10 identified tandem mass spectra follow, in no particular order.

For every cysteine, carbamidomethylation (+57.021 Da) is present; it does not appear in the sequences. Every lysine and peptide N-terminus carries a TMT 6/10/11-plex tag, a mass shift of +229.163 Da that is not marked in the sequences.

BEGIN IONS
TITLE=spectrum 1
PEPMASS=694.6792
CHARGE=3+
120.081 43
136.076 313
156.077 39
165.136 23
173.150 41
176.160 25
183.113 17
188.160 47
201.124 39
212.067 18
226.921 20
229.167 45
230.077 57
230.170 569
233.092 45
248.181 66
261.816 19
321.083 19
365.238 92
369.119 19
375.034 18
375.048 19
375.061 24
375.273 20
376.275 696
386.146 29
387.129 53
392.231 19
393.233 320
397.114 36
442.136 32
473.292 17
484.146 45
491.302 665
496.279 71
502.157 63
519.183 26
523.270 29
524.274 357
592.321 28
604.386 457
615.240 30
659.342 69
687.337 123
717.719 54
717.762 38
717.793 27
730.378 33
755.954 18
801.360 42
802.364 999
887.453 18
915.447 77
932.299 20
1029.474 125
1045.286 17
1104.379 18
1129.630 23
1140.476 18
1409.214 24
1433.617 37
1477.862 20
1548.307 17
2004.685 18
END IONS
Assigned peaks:
y(1) 376.275
y(2) 491.302
y(3) 604.386
b(1) 393.233
b(2) 524.274
b(3) 687.337
b(4) 802.364
b(5) 915.447
y(2)-H2O 473.292
a(1) 365.238
a(2) 496.279
a(3) 659.342
a(5) 887.453
int DN 230.077
imm(Y) 136.076
intact tag 230.170
Best candidate: YMYDIDNNGYLDK
Confidence: firm, 99%
Modifications: only the fixed ones
Measured neutral mass: 2081.016 Da

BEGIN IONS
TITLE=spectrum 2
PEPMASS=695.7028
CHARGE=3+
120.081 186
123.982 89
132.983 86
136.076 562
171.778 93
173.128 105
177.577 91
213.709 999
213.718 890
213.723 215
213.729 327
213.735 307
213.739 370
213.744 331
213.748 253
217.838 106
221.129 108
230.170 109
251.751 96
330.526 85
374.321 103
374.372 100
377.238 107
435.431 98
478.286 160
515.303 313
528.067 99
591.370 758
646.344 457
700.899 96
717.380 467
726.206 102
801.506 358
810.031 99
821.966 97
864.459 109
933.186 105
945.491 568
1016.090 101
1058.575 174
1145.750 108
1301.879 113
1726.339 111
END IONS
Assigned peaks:
y(8) 864.459
b(3) 515.303
b(4) 646.344
b(5) 717.380
b(7) 945.491
b(8) 1058.575
imm(Y) 136.076
intact tag 230.170
Best candidate: LGDMAIDLYAM[Oxidation]TSVIAR
Confidence: good, 90%
Modifications: oxidation on M11
Measured neutral mass: 2084.087 Da

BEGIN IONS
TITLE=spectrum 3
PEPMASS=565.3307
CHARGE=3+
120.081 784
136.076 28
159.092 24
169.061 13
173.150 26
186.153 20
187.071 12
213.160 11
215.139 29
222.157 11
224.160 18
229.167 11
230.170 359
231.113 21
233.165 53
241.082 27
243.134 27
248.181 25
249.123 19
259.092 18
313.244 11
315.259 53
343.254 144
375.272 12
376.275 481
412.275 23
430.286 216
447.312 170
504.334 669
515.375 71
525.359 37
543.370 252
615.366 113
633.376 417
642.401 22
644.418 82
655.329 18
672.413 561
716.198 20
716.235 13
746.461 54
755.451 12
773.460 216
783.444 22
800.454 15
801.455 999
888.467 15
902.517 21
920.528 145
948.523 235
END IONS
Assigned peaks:
y(1) 376.275
y(2) 447.312
y(2) 2+ 224.160
y(3) 504.334
y(4) 633.376
y(5) 746.461
b(1) 343.254
b(2) 430.286
b(3) 543.370
b(4) 672.413
b(5) 801.455
b(6) 948.523
y(4)-H2O 615.366
b(2)-H2O 412.275
b(3)-H2O 525.359
b(5)-H2O 783.444
a(1) 315.259
a(3) 515.375
a(4) 644.418
a(5) 773.460
a(6) 920.528
int EG-H2O 169.061
int EG 187.071
int LE-CO 215.139
int EE-H2O 241.082
int LE 243.134
int EE 259.092
imm(F) 120.081
intact tag 230.170
Best candidate: LSLEEFIEGAK
Confidence: firm, 99%
Modifications: only the fixed ones
Measured neutral mass: 1692.970 Da

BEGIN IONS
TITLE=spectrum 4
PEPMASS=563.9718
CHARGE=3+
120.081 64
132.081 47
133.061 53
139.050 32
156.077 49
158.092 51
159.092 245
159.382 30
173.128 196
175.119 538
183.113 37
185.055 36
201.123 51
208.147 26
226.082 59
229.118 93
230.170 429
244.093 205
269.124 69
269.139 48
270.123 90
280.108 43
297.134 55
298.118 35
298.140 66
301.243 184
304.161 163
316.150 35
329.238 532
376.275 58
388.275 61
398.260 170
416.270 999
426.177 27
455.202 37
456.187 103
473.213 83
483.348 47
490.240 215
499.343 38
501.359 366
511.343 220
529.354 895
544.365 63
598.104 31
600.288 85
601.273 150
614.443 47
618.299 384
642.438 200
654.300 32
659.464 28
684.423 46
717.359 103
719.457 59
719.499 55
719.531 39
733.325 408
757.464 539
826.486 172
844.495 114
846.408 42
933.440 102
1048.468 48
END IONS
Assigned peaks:
y(1) 175.119
y(2) 304.161
y(3) 490.240
y(4) 618.299
y(5) 733.325
y(6) 846.408
y(7) 933.440
y(8) 1048.468
b(1) 329.238
b(2) 416.270
b(3) 529.354
b(4) 642.438
b(5) 757.464
b(6) 844.495
y(1)-NH3 158.092
y(3)-NH3 473.213
y(4)-H2O 600.288
y(4)-NH3 601.273
b(2)-H2O 398.260
b(3)-H2O 511.343
b(6)-H2O 826.486
a(1) 301.243
a(2) 388.275
a(3) 501.359
a(4) 614.443
int SI-CO 173.128
int SI-H2O 183.113
int SI 201.123
int LD 229.118
int DQ 244.093
int LDS-H2O 298.140
int LDS 316.150
imm(W) 159.092
intact tag 230.170
Best candidate: VSILDSLDQWER
Confidence: firm, 99%
Modifications: only the fixed ones
Measured neutral mass: 1688.894 Da

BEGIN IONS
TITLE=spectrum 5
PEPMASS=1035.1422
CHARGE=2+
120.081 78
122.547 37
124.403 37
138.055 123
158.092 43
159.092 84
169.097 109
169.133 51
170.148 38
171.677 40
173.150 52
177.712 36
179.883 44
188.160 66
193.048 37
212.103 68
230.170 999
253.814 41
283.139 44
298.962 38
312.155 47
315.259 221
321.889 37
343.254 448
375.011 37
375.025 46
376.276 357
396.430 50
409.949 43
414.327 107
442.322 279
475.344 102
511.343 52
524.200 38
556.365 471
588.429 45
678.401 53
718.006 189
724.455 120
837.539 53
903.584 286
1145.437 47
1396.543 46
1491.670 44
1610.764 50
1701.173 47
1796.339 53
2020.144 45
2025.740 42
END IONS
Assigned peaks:
y(1) 376.276
y(2) 475.344
y(3) 588.429
y(6) 903.584
b(1) 343.254
b(2) 442.322
b(3) 556.365
b(5) 724.455
b(6) 837.539
a(1) 315.259
a(2) 414.327
int PA 169.097
int NP 212.103
int NPA 283.139
imm(F) 120.081
intact tag 230.170
Best candidate: LVNPALSELPAFLVK
Confidence: firm, 99%
Modifications: only the fixed ones
Measured neutral mass: 2068.270 Da

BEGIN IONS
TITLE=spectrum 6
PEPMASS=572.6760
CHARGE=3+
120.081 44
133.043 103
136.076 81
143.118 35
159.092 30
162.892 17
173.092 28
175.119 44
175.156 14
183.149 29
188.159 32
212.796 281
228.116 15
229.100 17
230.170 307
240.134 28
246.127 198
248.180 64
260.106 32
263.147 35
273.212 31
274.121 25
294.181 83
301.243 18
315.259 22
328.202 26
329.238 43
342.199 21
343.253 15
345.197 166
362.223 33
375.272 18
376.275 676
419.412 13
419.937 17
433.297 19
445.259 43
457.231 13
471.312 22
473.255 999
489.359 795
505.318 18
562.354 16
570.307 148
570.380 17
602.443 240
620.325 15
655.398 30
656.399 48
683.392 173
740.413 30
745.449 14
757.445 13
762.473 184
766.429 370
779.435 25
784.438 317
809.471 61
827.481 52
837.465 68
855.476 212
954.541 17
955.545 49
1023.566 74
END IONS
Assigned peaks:
y(1) 376.275
y(2) 489.359
y(3) 602.443
y(4) 762.473
b(1) 345.197
b(2) 473.255
b(3) 570.307
b(4) 683.392
b(5) 784.438
b(6) 855.476
b(7) 954.541
y(4)-NH3 745.449
b(5)-H2O 766.429
b(6)-H2O 837.465
a(2) 445.259
a(4) 655.398
a(6) 827.481
int TA 173.092
int CI-CO 246.127
int VC 260.106
int CI 274.121
imm(C(cam)) 133.043
intact tag 230.170
Best candidate: DQPLTAVCILK
Confidence: firm, 99%
Modifications: only the fixed ones
Measured neutral mass: 1715.006 Da

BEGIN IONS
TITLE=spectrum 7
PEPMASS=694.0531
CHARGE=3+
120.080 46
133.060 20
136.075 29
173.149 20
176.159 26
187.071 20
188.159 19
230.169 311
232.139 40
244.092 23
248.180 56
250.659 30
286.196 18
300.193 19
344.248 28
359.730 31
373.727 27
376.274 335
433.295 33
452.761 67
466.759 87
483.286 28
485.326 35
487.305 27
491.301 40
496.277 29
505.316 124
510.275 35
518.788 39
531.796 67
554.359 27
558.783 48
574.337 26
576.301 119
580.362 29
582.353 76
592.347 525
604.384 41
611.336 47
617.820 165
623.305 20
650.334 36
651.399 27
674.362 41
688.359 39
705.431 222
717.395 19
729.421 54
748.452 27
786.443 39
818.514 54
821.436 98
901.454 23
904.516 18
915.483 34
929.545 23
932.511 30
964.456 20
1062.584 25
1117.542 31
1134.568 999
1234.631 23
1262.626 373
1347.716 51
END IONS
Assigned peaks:
y(1) 376.274
y(2) 505.316
y(3) 592.347
y(4) 705.431
y(5) 818.514
b(2) 2+ 250.659
b(3) 2+ 300.193
b(4) 2+ 373.727
b(6) 932.511
b(6) 2+ 466.759
b(7) 2+ 510.275
b(8) 1134.568
b(9) 1262.626
b(10) 2+ 688.359
y(2)-H2O 487.305
y(3)-H2O 574.337
y(6)-NH3 929.545
b(2)-NH3 483.286
b(3)-NH3 582.353
b(4)-NH3 729.421
b(5)-NH3 786.443
b(6)-NH3 915.483
b(8)-NH3 1117.542
b(8)-H2O 2+ 558.783
b(9)-NH3 2+ 623.305
a(6) 904.516
a(9) 1234.631
int GE 187.071
int DQ 244.092
imm(F) 120.080
intact tag 230.169
Best candidate: RNVFGESDQLISEK
Confidence: firm, 99%
Modifications: only the fixed ones
Measured neutral mass: 2079.137 Da

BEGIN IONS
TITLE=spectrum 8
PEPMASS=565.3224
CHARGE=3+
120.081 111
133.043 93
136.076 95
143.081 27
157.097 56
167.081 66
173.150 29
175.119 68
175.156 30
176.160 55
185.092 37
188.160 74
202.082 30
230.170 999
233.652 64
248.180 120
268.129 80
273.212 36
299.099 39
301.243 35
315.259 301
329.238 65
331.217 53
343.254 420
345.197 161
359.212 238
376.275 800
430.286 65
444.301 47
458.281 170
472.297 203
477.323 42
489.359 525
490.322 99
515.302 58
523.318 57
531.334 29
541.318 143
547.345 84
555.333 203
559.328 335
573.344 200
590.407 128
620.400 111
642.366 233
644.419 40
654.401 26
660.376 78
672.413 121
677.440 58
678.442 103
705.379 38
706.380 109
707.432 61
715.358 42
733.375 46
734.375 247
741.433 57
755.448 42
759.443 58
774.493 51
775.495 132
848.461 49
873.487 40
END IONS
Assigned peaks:
y(1) 376.275
y(2) 489.359
y(3) 620.400
y(4) 707.432
b(1) 345.197
b(2) 458.281
b(3) 559.328
b(4) 672.413
b(5) 759.443
b(6) 873.487
b(3)-H2O 541.318
b(4)-H2O 654.401
b(5)-H2O 741.433
a(2) 430.286
a(3) 531.334
a(4) 644.419
intact tag 230.170
Best candidate: DITISNNSMLK
Confidence: firm, 99%
Modifications: only the fixed ones
Measured neutral mass: 1692.945 Da

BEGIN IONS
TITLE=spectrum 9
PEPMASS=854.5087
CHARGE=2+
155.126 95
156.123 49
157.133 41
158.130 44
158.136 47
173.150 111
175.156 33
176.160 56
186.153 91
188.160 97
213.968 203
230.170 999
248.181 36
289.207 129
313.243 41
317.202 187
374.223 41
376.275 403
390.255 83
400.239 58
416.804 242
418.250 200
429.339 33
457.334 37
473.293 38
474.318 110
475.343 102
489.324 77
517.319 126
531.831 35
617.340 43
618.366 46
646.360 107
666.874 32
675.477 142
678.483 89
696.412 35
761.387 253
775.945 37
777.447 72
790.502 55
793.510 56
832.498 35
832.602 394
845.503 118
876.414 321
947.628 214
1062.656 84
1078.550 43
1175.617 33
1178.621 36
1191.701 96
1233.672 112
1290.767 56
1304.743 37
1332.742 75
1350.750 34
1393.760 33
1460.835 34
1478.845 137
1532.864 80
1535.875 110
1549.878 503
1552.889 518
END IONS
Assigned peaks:
y(1) 376.275
y(2) 475.343
y(3) 832.602
y(4) 947.628
y(4) 2+ 474.318
y(5) 1062.656
y(5) 2+ 531.831
y(6) 1191.701
y(7) 1290.767
y(8) 2+ 696.412
b(1) 317.202
b(2) 418.250
b(3) 517.319
b(4) 646.360
b(5) 761.387
b(6) 876.414
b(7) 1233.672
b(7) 2+ 617.340
b(8) 1332.742
b(8) 2+ 666.874
y(2)-H2O 457.334
b(2)-H2O 400.239
a(1) 289.207
a(2) 390.255
a(3) 489.324
a(4) 618.366
a(8) 1304.743
precursor-H2O 2+ 845.503
int DK 473.293
intact tag 230.170
Best candidate: STVEDDKVK
Confidence: firm, 99%
Modifications: only the fixed ones
Measured neutral mass: 1707.003 Da

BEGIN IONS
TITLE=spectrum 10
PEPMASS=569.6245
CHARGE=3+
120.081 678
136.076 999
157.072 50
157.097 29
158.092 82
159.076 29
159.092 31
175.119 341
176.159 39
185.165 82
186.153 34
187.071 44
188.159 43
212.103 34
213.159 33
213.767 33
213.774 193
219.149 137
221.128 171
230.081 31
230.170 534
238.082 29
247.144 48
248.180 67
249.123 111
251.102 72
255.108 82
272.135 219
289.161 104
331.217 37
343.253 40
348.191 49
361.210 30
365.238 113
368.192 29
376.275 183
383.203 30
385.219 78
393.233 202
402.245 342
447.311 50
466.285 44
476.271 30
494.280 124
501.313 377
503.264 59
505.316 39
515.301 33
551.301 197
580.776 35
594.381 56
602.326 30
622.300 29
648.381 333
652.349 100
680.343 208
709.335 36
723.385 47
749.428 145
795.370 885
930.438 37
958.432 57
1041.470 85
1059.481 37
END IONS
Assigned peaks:
y(1) 175.119
y(2) 289.161
y(3) 402.245
y(4) 501.313
y(5) 648.381
y(6) 749.428
b(1) 393.233
b(2) 494.280
b(3) 551.301
b(4) 680.343
b(5) 795.370
b(6) 958.432
b(7) 1059.481
y(1)-NH3 158.092
y(2)-NH3 272.135
y(3)-NH3 385.219
b(2)-H2O 476.271
b(7)-H2O 1041.470
a(1) 365.238
a(2) 466.285
a(4) 652.349
a(6) 930.438
int TG 159.076
int VI-CO 185.165
int GE 187.071
int VI 213.159
int FV-CO 219.149
int TF-CO 221.128
int FV 247.144
int TF 249.123
int TFV 348.191
imm(F) 120.081
imm(Y) 136.076
intact tag 230.170
Best candidate: YTGEDYTFVINR
Confidence: firm, 99%
Modifications: only the fixed ones
Measured neutral mass: 1705.852 Da

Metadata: Enzyme used for proteolysis: trypsin. Instrument used: Q Exactive HF. Charge deconvolution was applied to those fragments whose charge was readable.